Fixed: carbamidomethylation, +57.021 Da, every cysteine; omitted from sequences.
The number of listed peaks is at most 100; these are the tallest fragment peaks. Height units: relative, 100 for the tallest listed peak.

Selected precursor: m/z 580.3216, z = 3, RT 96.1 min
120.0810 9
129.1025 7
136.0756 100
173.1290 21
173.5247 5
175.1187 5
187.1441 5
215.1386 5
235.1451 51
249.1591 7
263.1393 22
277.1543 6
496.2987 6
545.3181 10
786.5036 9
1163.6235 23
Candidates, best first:
  VYLTVDFDKLAWIR (90%)
Modifications: none
Chemical formula: C84H127N19O21
Monoisotopic mass: 1737.9454 Da
Error: -1.4 ppm
Cleavages seen: 5 of 13
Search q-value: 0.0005
What each peak is: 120.0810 (immonium F), 136.0756 (immonium Y), 175.1187 (y1), 187.1441 (internal LT-CO), 215.1386 (internal LT), 235.1451 (a2), 249.1591 (internal YL-CO), 263.1393 (b2), 277.1543 (internal YL), 545.3181 (y4), 786.5036 (y6), 1163.6235 (y9)

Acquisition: The sample originates from Microbacterium sp. Sample details: strain: HG3. Proteins were digested with trypsin. The mass spectrometer used for acquisition was Q Exactive HF.